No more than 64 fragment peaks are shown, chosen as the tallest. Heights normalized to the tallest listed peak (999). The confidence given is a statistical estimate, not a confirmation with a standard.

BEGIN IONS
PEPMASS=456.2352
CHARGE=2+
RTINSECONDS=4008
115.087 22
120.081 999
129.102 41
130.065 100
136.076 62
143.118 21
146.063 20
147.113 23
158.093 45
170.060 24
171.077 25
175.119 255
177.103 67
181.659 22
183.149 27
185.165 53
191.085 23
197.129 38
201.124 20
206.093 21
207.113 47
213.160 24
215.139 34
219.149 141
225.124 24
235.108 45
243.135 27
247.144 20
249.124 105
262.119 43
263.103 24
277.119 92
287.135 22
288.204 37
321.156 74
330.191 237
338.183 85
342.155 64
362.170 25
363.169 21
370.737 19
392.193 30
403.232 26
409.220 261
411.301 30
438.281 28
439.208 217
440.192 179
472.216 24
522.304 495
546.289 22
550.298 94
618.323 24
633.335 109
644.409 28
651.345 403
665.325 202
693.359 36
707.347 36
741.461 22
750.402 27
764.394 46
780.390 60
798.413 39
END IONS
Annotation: 175.12 y1 +R | 403.23 y3 +VE | 550.30 y4 +F | 665.33 y5 +D | 764.39 y6 +V | 247.14 b2 +FV | 362.17 b3 +D | 158.09 y1-17 | 287.14 y2-17 | 219.15 a2 | 120.08 imm. F
Proposed sequence: FVDFVER, almost certain
Molecular formula: C43H62N10O12
Precursor error: +1.1 ppm
Matched intensity: 34%
Backbone bonds with an ion: 5 of 6
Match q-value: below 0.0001
From protein: Glutamate racemase (murI, P9WPW9)
Protein's organism: Mycobacterium tuberculosis
Measured neutral mass: 910.456 Da
Further peaks fit a co-eluting peptide: GGFELAYR, charge 2, m/z 456.73; its peaks: 262.12 b3 | 338.18 y2 | 409.22 y3 | 522.30 y4 | 651.35 y5 | 798.41 y6

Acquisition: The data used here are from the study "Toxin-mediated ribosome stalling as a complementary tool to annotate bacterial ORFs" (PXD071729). Organism(s): Mycobacterium tuberculosis H37Rv. The protein sample was treated with trypsin for digestion. The mass spectrometer used for acquisition was Orbitrap Eclipse.